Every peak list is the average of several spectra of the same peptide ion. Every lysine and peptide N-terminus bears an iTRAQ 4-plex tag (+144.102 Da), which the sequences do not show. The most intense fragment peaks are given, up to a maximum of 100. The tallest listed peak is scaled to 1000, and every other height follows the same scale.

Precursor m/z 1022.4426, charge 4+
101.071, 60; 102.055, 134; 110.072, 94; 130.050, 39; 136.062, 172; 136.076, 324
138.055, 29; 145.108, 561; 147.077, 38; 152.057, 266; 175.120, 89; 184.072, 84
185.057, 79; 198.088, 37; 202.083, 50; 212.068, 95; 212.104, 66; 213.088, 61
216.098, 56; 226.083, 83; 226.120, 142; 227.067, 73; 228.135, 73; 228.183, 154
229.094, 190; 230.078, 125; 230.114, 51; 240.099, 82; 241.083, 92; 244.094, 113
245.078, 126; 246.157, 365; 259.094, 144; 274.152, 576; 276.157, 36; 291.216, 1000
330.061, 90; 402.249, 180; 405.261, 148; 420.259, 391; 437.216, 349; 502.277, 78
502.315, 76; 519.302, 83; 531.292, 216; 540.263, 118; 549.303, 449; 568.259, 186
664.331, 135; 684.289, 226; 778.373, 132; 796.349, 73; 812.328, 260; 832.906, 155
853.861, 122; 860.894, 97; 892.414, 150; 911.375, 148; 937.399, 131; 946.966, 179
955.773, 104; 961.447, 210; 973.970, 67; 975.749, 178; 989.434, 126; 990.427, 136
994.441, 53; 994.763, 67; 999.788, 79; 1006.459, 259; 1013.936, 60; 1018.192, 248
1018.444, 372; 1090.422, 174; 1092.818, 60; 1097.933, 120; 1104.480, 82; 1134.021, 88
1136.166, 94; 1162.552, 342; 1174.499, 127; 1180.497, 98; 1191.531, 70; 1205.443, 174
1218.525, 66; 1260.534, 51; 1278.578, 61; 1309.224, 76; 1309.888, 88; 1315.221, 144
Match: EYMDEYDDNKDDEEDVEKDDGVNNNDEEK
Estimated confidence: 0.99
Modified residues: only the fixed ones
Chemical formula: C156[13C]12H252N40[15N]4O72S
Theoretical neutral mass: 4085.7415 Da
Share of listed intensity explained: 70%
Bond coverage: 21 of 28
Annotation: imm(E) = 102.055; imm(Y) = 136.076; intact tag = 145.108; int DN-CO = 202.083; int DE-H2O = 227.067; int NN = 229.094; int DN = 230.078; int EE-H2O = 241.083; int DE = 245.078; a1 = 246.157; int EE = 259.094; b1 = 274.152; y1 = 291.216; y2-H2O = 402.249; y2 = 420.259; b2 = 437.216; int DNK = 502.277; y3-H2O = 531.292; a3 = 540.263; y3 = 549.303; b3 = 568.259; y4 = 664.331; y5 = 778.373; b10^2 = 796.349; b5 = 812.328; y12^2 = 832.906; b11^2 = 853.861; y6 = 892.414; b12^2 = 911.375; b19^3 = 937.399; y14^2 = 946.966; y21^3 = 961.447; b20^3 = 975.749; y7-NH3 = 989.434; y7-NH3+i = 990.427; b21^3 = 994.763; y22^3 = 999.788; y7 = 1006.459; parent-NH3^4 = 1018.192; parent-NH3^4+i = 1018.444; b7 = 1090.422; b15^2 = 1097.933; y9 = 1162.552; b8 = 1205.443

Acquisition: organism=Plasmodium falciparum. Method used for fragmentation: HCD.